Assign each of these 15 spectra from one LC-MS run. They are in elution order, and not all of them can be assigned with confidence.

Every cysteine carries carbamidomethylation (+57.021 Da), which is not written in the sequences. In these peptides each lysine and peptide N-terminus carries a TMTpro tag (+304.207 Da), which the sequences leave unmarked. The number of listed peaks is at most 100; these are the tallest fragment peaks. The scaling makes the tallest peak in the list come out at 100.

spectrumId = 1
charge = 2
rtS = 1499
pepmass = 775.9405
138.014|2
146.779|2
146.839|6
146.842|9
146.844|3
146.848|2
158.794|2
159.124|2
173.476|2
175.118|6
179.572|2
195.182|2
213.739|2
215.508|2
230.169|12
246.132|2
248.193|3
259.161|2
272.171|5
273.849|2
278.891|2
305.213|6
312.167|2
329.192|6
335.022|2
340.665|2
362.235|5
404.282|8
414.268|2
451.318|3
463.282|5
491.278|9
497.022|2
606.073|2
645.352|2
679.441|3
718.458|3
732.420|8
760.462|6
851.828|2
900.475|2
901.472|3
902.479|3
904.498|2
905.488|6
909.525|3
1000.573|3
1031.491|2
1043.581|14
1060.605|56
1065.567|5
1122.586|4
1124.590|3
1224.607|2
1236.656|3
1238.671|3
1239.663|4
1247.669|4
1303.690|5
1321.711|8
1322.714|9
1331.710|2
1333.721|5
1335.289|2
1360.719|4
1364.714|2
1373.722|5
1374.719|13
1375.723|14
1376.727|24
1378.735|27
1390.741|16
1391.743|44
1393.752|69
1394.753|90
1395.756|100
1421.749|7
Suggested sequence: GEP[Oxidation]GEKGPR - low, 40%
Explained peaks: 175.118 y1, 272.171 y2, 305.213 cleaved tag, 312.167 y3-NH3, 329.192 y3, 362.235 b1, 463.282 a2, 491.278 b2, 1043.581 y7-NH3, 1060.605 y7

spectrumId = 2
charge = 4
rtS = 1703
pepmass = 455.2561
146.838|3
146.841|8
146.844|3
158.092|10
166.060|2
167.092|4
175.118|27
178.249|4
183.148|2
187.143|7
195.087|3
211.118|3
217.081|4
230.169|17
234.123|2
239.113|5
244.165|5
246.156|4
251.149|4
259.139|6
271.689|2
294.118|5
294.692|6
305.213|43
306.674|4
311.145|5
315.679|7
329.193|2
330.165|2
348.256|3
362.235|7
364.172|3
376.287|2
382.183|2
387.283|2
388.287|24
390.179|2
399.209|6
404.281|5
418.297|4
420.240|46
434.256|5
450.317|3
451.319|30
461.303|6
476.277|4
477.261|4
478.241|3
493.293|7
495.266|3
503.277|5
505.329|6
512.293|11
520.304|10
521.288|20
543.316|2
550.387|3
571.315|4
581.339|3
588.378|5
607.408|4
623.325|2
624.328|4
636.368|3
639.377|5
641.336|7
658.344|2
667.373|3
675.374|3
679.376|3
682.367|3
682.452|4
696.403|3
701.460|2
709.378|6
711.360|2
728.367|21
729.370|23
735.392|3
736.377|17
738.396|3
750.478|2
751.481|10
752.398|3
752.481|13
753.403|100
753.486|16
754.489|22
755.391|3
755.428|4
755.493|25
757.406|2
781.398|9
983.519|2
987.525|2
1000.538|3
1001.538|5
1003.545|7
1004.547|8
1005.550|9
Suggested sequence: DTHKSEIAH[Oxidation]R - moderate, 75%
Explained peaks: 158.092 y1-NH3, 175.118 y1, 305.213 cleaved tag, 311.145 y2-NH3, 330.165 internal-SEI, 382.183 y3-NH3, 399.209 y3, 420.240 b1, 493.293 a2, 495.266 y4-NH3, 503.277 b2-H2O, 512.293 y4, 521.288 b2, 623.325 y5-H2O, 641.336 y5, 658.344 b3, 728.367 y6

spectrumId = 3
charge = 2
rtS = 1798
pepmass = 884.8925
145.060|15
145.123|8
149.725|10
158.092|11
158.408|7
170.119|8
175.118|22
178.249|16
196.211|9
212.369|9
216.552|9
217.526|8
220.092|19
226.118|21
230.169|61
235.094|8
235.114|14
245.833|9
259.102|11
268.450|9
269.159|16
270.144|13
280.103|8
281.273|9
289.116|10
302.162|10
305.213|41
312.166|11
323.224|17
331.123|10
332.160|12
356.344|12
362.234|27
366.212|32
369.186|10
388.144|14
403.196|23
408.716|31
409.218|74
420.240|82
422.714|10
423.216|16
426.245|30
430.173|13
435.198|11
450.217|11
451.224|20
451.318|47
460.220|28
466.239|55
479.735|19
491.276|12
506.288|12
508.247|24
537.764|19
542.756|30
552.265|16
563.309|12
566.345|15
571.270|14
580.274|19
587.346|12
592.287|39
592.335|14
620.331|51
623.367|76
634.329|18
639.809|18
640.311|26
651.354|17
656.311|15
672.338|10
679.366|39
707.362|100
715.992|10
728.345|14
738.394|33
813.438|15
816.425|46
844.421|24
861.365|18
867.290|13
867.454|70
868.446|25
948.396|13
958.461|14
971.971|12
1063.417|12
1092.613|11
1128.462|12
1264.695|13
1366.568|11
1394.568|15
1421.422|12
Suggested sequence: GGSGGSHGGGSGFGGESGG - very high, 99%
Chemical formula: C64[13C]7H106N22[15N]2O29; Source protein: Keratin, type I cytoskeletal 9 (KRT9, P35527)
Explained peaks: 220.092 y3, 305.213 cleaved tag, 331.123 y4-H2O, 362.234 b1, 388.144 y5-H2O, 479.735 b9++, 506.288 b3, 508.247 b10++, 542.756 b11-H2O++, 563.309 b4, 571.270 b12-H2O++, 580.274 b12++, 592.335 a5, 620.331 b5, 679.366 a6, 707.362 b6, 816.425 a7, 844.421 b7, 958.461 b9

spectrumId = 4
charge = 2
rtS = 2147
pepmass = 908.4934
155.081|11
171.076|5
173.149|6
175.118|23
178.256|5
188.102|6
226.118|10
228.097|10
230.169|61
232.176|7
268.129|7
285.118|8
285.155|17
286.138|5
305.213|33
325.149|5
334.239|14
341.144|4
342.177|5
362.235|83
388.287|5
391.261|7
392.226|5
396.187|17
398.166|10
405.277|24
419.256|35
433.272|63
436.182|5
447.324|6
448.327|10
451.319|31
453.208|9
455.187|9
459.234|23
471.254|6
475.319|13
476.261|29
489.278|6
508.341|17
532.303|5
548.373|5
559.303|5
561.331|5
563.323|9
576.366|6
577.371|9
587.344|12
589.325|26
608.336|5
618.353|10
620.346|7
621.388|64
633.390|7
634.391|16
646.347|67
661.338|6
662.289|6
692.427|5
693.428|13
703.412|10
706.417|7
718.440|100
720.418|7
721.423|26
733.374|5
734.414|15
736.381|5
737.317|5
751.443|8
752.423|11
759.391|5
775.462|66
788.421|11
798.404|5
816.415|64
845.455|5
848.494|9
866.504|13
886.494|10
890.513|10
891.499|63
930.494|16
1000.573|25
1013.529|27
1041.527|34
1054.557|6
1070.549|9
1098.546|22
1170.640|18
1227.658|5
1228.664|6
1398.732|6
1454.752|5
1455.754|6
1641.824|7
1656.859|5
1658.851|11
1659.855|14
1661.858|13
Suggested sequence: GGP[Oxidation]GGP[Oxidation]GPQGPP[Oxidation]GK - moderate, 75%
Explained peaks: 155.081 internal-GP, 171.076 internal-GP[Oxidation], 226.118 internal-PQ, 228.097 internal-GP[Oxidation]G, 268.129 internal-P[Oxidation]GP, 285.118 internal-GP[Oxidation]GG, 305.213 cleaved tag, 325.149 internal-GP[Oxidation]GP, 334.239 a1, 341.144 internal-P[Oxidation]GGP[Oxidation], 362.235 b1, 391.261 a2, 396.187 internal-P[Oxidation]GPQ, 398.166 internal-P[Oxidation]GGP[Oxidation]G, 419.256 b2, 451.319 y1, 453.208 internal-P[Oxidation]GPQG, 508.341 y2, 532.303 b3, 561.331 a4, 589.325 b4, 618.353 a5, 621.388 y3, 646.347 b5, 718.440 y4, 759.391 b6, 775.462 y5, 788.421 a7, 798.404 b7-H2O, 816.415 b7, 886.494 y6-NH3, 1000.573 y7, 1013.529 a9, 1041.527 b9, 1070.549 a10, 1098.546 b10, 1170.640 y9, 1227.658 y10, 1228.664 y10 M+1, 1454.752 y13, 1455.754 y13 M+1

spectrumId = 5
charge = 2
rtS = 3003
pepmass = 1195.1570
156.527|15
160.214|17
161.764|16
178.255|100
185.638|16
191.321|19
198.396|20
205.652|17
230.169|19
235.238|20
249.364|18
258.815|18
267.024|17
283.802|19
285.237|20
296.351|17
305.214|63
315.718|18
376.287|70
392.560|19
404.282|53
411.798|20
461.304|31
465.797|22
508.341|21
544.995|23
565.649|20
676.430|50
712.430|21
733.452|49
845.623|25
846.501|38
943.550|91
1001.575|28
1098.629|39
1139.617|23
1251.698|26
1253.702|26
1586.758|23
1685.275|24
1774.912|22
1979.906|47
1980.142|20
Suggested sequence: VGPPGPSGNAGPPGPP[Oxidation]GPAGK - low, 40%
Explained peaks: 305.214 cleaved tag, 376.287 a1, 404.282 b1, 461.304 b2, 508.341 y2, 676.430 y4, 712.430 b5, 733.452 y5, 846.501 y6, 943.550 y7, 1251.698 y11

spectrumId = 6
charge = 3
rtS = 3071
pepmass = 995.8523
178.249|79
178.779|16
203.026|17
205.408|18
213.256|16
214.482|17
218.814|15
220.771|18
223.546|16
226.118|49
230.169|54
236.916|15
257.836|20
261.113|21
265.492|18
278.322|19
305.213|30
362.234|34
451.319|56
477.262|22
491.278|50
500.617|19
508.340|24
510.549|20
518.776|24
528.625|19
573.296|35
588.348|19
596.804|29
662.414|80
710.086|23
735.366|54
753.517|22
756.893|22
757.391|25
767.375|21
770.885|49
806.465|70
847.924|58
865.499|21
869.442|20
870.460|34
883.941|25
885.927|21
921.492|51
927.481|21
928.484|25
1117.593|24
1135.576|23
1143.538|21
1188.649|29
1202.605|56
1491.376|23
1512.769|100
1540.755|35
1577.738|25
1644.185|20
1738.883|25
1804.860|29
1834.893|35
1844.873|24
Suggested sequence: GEPGPQGHAGAQGPPGPPGIN[Deamidated]GSPGGK picked at isotope +1 - high, 90%
Chemical formula: C117[13C]14H204N34[15N]4O41; Source protein: Collagen alpha-1(III) chain (COL3A1, P02461)
Explained peaks: 305.213 cleaved tag, 362.234 b1, 451.319 y1, 491.278 b2, 508.340 y2, 596.804 b10++, 662.414 y4, 806.465 y6, 870.460 b6, 921.492 y7, 927.481 b7, 928.484 b7 M+1, 1135.576 b9, 1188.649 y10

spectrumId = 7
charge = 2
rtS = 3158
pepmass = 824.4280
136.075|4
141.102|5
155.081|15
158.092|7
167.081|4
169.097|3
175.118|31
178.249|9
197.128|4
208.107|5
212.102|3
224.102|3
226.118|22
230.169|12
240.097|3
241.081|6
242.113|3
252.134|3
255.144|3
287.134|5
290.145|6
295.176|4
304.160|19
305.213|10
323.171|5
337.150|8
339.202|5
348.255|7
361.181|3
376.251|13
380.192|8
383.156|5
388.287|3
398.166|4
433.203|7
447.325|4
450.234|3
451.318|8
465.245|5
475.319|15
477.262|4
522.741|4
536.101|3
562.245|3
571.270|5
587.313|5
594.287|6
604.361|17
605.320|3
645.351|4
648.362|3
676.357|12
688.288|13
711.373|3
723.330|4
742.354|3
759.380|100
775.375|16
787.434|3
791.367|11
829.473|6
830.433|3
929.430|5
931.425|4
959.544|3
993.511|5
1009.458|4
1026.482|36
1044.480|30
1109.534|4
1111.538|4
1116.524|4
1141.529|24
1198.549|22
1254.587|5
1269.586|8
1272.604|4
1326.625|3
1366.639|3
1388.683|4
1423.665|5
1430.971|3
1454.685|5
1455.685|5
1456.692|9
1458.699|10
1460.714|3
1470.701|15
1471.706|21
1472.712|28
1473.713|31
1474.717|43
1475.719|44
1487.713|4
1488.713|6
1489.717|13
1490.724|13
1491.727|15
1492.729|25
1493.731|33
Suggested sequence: no peptide assigned

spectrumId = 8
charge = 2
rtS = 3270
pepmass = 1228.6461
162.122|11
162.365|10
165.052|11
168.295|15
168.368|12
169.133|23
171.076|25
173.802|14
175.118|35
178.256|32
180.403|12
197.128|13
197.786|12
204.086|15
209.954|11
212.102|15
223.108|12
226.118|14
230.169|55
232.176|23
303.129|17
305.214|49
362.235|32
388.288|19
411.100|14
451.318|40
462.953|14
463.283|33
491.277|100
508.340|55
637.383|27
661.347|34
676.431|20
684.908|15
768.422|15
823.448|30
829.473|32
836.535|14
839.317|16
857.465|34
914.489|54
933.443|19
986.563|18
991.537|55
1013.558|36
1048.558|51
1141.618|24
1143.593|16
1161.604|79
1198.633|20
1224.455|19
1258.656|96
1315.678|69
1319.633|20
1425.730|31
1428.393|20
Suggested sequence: GEP[Oxidation]GPVGVQGPP[Oxidation]GPAGEEGK - moderate, 75%
Explained peaks: 169.133 internal-PV-CO, 171.076 internal-P[Oxidation]G, 197.128 internal-PV, 226.118 internal-GPA, 305.214 cleaved tag, 362.235 b1, 451.318 y1, 463.283 a2, 491.277 b2, 508.340 y2, 637.383 y3, 661.347 b4, 823.448 y5, 829.473 a6, 857.465 b6, 914.489 b7, 991.537 y7, 1013.558 b8, 1048.558 y8, 1141.618 b9, 1143.593 y9-H2O, 1161.604 y9, 1198.633 b10, 1258.656 y10, 1315.678 y11, 1425.730 y12-H2O

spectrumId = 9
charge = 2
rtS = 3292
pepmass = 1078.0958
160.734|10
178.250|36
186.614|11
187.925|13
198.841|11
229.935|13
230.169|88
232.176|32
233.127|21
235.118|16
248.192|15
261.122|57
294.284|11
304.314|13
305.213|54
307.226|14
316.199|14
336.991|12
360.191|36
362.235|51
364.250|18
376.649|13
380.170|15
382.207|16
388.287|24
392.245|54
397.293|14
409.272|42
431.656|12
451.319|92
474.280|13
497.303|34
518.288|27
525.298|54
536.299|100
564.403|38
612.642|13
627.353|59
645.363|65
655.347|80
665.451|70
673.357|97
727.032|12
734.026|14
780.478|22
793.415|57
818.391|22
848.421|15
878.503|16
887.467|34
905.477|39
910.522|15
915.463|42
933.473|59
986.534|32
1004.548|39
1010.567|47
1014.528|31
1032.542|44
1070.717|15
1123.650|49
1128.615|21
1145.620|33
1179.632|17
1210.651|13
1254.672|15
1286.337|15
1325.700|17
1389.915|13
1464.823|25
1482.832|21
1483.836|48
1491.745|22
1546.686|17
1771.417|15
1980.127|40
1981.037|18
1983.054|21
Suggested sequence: unknown

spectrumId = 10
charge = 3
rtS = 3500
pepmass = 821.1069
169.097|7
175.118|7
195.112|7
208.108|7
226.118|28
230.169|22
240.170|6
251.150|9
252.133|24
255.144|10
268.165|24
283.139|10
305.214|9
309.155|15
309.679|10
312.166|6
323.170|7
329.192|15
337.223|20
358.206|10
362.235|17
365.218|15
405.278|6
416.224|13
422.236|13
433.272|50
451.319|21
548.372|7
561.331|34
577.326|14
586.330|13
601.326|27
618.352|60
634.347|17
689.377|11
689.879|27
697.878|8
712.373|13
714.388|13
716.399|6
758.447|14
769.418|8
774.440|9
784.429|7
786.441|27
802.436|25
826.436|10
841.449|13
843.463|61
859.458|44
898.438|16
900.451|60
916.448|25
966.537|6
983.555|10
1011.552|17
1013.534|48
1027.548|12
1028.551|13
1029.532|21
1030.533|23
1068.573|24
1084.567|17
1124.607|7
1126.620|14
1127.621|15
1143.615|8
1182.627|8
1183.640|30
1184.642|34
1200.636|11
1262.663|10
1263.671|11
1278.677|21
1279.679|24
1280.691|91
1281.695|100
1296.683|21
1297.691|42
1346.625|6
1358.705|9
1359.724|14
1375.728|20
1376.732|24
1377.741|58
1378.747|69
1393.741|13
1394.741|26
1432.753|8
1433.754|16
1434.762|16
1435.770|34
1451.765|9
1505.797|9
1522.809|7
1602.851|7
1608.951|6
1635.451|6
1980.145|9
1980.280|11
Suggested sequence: GAQGPAGP[Oxidation]AGPPGLIGEQGISGPR - moderate, 65%
Explained peaks: 169.097 internal-PA, 175.118 y1, 195.112 internal-PP, 226.118 internal-GPA, 252.133 internal-GPP, 255.144 y2-NH3, 268.165 internal-PGL, 283.139 internal-QGP, 305.214 cleaved tag, 309.155 internal-GPPG, 312.166 y3-NH3, 323.170 internal-AGPP, 329.192 y3, 362.235 b1, 365.218 internal-PPGL, 405.278 a2, 416.224 y4, 433.272 b2, 561.331 b3, 586.330 y6, 601.326 b4-NH3, 618.352 b4, 689.377 y14++, 714.388 y7, 758.447 a6, 769.418 b6-NH3, 786.441 b6, 826.436 b7-NH3, 843.463 b7, 900.451 y9, 1013.534 y10, 1027.548 b9, 1028.551 b9 M+1, 1084.567 b10, 1126.620 y11, 1127.621 y11 M+1, 1183.640 y12, 1184.642 y12 M+1, 1263.671 y13-NH3, 1278.677 b12, 1279.679 b12 M+1, 1280.691 y13, 1281.695 y13 M+1, 1359.724 y14-H2O, 1377.741 y14, 1378.747 y14 M+1, 1434.762 y15, 1505.797 y16

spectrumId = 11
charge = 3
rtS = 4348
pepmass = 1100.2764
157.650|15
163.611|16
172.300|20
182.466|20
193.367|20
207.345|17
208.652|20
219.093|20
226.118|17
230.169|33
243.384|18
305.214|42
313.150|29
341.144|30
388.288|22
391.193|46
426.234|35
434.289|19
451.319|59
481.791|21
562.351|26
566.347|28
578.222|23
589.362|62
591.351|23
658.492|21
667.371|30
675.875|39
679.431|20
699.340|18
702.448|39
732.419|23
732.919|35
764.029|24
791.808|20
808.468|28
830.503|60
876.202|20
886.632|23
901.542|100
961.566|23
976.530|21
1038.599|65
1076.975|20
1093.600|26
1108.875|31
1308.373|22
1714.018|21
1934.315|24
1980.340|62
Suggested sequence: GVQIQAHPSQLVLTLEGEDLGELDK picked at isotope +1 - very high, 99%
Chemical formula: C133[13C]14H243N33[15N]4O47; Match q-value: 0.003; Source protein: Calsyntenin-1 (CLSTN1, O94985)
Explained peaks: 305.214 cleaved tag, 313.150 internal-PSQ, 426.234 internal-PSQL, 434.289 y1-NH3, 451.319 y1, 566.347 y2, 589.362 b3, 675.875 b10++, 679.431 y3, 702.448 b4, 732.419 b11++, 732.919 b11++ M+1, 808.468 y4, 830.503 b5, 901.542 b6, 1038.599 b7, 1093.600 y7

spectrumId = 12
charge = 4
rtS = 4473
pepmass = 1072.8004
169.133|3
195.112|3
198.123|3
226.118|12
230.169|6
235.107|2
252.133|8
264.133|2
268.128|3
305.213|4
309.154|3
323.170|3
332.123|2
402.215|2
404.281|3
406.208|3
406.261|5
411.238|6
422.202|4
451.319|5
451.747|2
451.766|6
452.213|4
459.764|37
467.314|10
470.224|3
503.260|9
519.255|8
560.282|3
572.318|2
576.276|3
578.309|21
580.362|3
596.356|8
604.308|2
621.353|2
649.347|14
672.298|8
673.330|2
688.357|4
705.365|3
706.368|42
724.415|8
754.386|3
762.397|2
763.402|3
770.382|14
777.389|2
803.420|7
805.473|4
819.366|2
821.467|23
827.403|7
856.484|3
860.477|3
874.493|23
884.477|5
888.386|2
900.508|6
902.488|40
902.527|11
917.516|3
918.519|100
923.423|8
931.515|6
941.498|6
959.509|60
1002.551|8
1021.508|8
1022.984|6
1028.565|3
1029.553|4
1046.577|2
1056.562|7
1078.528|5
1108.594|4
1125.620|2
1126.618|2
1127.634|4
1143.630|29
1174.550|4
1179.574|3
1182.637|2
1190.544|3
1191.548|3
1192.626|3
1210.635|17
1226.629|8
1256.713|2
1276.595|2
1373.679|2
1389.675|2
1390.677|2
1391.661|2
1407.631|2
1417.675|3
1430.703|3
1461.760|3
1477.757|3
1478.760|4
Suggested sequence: TGDAGPVGPPGPP[Oxidation]GPPGPPGPPSAGFDFSFLPQPP[Oxidation]QEK - very low, 10%; TGDAGPVGPPGPPGPP[Oxidation]GPPGPPSAGFDFSFLPQPP[Oxidation]QEK - very low, 10%; TGDAGPVGPPGPPGPPGPP[Oxidation]GPPSAGFDFSFLPQPP[Oxidation]QEK - very low, 10%
Localization is not certain.
Explained peaks (top candidate): 195.112 internal-PP, 198.123 internal-PQ-CO, 226.118 internal-PQ, 235.107 internal-FS, 252.133 internal-GPP, 268.128 internal-GPP[Oxidation], 305.213 cleaved tag, 309.154 internal-GPPG, 323.170 internal-PQP, 406.208 internal-PGPPG, 406.261 b1, 411.238 y4++, 422.202 internal-PGPP[Oxidation]G, 451.319 y1, 459.764 y5++, 503.260 internal-PPGPPG, 519.255 internal-PPGPP[Oxidation]G, 572.318 y7++, 578.309 b3, 580.362 y2, 621.353 a4, 649.347 b4, 688.357 b5-H2O, 706.368 b5, 803.420 b6, 821.467 y4, 874.493 a7, 884.477 b7-H2O, 900.508 y5-H2O, 902.488 b7, 918.519 y5, 931.515 a8, 941.498 b8-H2O, 959.509 b8, 1028.565 y6-H2O, 1029.553 y6-NH3, 1046.577 y6, 1056.562 b9, 1125.620 y7-H2O, 1126.618 y7-H2O M+1, 1143.630 y7, 1182.637 a11, 1192.626 b11-H2O, 1210.635 b11, 1256.713 y8, 1477.757 b14, 1478.760 b14 M+1

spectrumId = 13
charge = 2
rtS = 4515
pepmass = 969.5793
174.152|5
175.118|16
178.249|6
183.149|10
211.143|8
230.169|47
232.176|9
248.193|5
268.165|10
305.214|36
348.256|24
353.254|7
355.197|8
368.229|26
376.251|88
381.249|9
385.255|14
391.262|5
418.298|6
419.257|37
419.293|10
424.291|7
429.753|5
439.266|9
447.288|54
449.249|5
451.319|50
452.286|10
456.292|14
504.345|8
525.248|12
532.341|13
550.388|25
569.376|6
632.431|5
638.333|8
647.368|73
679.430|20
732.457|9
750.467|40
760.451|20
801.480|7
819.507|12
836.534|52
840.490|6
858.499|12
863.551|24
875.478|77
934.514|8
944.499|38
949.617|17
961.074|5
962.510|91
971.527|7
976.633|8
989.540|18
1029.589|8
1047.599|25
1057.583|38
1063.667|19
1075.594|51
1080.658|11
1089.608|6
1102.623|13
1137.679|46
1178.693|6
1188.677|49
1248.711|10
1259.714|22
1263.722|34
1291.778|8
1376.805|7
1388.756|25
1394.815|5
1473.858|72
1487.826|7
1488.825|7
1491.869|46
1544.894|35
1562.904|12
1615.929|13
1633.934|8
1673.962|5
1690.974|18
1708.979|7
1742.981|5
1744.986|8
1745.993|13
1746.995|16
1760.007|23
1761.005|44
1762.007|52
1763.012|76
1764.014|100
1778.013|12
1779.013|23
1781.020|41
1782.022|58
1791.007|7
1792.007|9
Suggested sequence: NLDLDSIIAEVK - high, 90%
Chemical formula: C74[13C]14H150N16[15N]4O27
Explained peaks: 305.214 cleaved tag, 391.262 a1, 419.257 b1, 451.319 y1, 504.345 a2, 532.341 b2, 550.388 y2, 647.368 b3, 679.430 y3, 732.457 y4-H2O, 750.467 y4, 760.451 b4, 863.551 y5, 875.478 b5, 934.514 a6, 944.499 b6-H2O, 962.510 b6, 976.633 y6, 1047.599 a7, 1057.583 b7-H2O, 1063.667 y7, 1075.594 b7, 1178.693 y8, 1188.677 b8, 1259.714 b9, 1291.778 y9, 1388.756 b10, 1487.826 b11, 1488.825 b11 M+1

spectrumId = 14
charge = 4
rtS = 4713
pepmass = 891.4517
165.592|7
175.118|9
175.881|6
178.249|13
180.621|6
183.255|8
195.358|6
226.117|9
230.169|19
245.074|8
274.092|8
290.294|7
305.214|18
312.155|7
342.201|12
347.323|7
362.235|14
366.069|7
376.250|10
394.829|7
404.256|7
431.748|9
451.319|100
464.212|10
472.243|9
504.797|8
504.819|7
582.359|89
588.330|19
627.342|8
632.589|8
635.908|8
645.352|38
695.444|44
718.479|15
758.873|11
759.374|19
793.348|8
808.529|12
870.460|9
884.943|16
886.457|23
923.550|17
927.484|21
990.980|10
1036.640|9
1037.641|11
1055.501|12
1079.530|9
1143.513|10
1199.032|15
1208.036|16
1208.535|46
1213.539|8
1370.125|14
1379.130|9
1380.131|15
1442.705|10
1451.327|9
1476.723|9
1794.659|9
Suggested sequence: GPEGPQGPP[Oxidation]GHQGPP[Oxidation]GPDECEILDIIMK - very low, 30%
Explained peaks: 226.117 internal-PQ, 305.214 cleaved tag, 342.201 internal-ILD, 362.235 b1, 451.319 y1, 582.359 y2, 588.330 b3, 627.342 b4-H2O, 645.352 b4, 695.444 y3, 758.873 b13++, 759.374 b13++ M+1, 808.529 y4, 870.460 b6, 923.550 y5, 927.484 b7, 1036.640 y6, 1037.641 y6 M+1, 1442.705 b12-NH3

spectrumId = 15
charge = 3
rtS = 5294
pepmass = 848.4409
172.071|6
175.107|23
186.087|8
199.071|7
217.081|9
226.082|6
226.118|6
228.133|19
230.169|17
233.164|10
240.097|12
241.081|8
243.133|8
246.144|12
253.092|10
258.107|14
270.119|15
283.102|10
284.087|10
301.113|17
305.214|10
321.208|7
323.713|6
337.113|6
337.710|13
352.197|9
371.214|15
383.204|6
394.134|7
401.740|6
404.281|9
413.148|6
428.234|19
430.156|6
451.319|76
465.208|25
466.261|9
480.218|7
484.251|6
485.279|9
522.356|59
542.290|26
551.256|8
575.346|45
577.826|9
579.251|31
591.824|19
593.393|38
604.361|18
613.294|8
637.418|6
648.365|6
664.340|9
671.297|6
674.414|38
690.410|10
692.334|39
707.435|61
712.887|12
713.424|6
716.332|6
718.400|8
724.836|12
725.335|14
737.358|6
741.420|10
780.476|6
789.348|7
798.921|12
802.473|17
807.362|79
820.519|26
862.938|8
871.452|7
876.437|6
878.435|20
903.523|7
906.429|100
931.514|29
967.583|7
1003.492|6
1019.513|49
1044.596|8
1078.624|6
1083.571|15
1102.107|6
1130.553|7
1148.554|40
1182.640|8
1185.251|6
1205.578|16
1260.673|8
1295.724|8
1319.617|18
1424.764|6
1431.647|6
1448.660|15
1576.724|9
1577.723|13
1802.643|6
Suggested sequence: VGNVQELSELSEQVLETLHD - moderate, 75%
Explained peaks: 253.092 y2-H2O, 305.214 cleaved tag, 404.281 b1, 575.346 b3, 674.414 b4, 802.473 b5, 903.523 a6, 931.514 b6, 1044.596 b7, 1260.673 b9

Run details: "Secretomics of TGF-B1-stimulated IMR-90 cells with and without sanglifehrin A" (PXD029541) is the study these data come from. Material from Homo sapiens was analysed. Conditions of this sample: strain: IMR-90; material: lung fibroblast culture supernatant (secretome); method: TMT multiplexed, Orbitrap Fusion Lumos; extract: tryptic peptides. Cleaved with trypsin.